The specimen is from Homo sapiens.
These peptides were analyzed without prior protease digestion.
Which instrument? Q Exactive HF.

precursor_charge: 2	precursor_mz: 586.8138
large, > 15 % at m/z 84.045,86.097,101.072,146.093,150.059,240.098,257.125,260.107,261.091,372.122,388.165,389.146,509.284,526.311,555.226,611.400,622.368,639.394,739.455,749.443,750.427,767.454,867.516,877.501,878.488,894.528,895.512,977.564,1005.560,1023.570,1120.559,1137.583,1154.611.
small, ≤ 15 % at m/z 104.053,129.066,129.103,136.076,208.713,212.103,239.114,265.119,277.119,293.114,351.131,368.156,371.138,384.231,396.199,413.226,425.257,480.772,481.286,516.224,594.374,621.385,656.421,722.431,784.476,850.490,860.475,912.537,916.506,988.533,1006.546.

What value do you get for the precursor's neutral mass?
Multiplying (m/z − 1.00728) by 2 gives a neutral mass of 1171.613 Da.

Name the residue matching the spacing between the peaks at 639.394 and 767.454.
The peaks are 128.060 apart, matching glutamine (Q) with residue mass 128.059.

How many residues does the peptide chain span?
Number of residues: 9.

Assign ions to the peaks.
150.059 [y1 +M] | 916.506 [y7] | 257.125 [b2 +QQ] | 413.226 [b3 +R] | 526.311 [b4 +L] | 639.394 [b5 +L] | 767.454 [b6 +Q] | 384.231 [b6 2+] | 895.512 [b7 +Q] | 1023.570 [b8 +Q] | 260.107 [y2-H2O] | 261.091 [y2-NH3] | 388.165 [y3-H2O] | 389.146 [y3-NH3] | 516.224 [y4-H2O] | 239.114 [b2-H2O] | 240.098 [b2-NH3] | 396.199 [b3-NH3] | 509.284 [b4-NH3] | 621.385 [b5-H2O] | 622.368 [b5-NH3] | 749.443 [b6-H2O] | 750.427 [b6-NH3] | 877.501 [b7-H2O] | 878.488 [b7-NH3] | 1005.560 [b8-H2O] | 1006.546 [b8-NH3] | 101.072 [a1] | 611.400 [a5] | 739.455 [a6] | 867.516 [a7] | 84.045 [immonium Q-NH3] | 86.097 [immonium L/I] | 104.053 [immonium M]

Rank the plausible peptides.
QQRLLQQQM
Match confidence: 99%

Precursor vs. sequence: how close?
The error is -0.1 ppm relative to the theoretical m/z of 586.8139.

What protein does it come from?
Histone acetyltransferase p300 (EP300, Q09472), residues 2261 to 2269.